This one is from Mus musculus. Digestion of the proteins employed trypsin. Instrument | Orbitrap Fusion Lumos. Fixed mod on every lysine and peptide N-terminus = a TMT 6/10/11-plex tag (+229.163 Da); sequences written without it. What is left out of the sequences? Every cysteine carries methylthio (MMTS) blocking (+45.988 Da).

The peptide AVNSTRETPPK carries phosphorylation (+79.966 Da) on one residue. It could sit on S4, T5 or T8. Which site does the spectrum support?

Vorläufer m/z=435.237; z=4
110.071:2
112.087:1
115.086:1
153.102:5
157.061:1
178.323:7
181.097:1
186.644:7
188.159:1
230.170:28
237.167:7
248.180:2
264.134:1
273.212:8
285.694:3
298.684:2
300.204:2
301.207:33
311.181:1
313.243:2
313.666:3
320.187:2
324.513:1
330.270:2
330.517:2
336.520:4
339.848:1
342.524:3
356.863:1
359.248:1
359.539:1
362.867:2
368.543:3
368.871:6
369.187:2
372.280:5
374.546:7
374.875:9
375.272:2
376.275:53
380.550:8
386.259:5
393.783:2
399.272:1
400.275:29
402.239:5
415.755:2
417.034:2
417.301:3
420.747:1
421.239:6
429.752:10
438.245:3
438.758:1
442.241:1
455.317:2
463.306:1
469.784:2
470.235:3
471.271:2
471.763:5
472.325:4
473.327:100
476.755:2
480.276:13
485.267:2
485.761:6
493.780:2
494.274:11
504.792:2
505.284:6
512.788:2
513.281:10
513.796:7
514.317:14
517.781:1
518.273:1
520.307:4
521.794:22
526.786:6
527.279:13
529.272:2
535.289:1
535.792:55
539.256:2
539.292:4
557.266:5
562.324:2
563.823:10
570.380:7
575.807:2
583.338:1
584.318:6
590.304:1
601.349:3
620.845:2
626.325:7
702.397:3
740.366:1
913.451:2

Compatible with b6(2+) at 429.752, b7(2+) at 494.274 and b5 at 702.397: T8. Not compatible: T5. Evidence: b6(2+) at 429.752, b7(2+) at 494.274 and b4 at 601.349. Fits T8. Does not fit S4. AVNSTRET[Phospho]PPK, modified at T8.

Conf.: 99%
Peaks accounted for:
* 376.275 = y1
* 473.327 = y2
* 237.167 = y2(2+)
* 570.380 = y3
* 285.694 = y3(2+)
* 301.207 = b1
* 400.275 = b2
* 514.317 = b3
* 601.349 = b4
* 702.397 = b5
* 429.752 = b6(2+)
* 494.274 = b7(2+)
* 359.248 = y1-NH3
* 455.317 = y2-H2O
* 469.784 = y6-H3PO4(2+)
* 520.307 = y7-H3PO4(2+)
* 563.823 = y8-H3PO4(2+)
* 620.845 = y9-H3PO4(2+)
* 583.338 = b4-H2O
* 584.318 = b4-NH3
* 420.747 = b6-H2O(2+)
* 421.239 = b6-NH3(2+)
* 485.267 = b7-H2O(2+)
* 485.761 = b7-NH3(2+)
* 535.792 = b8-H3PO4(2+)
* 273.212 = a1
* 372.280 = a2
* 112.087 = imm(R-NH3)
* 230.170 = whole tag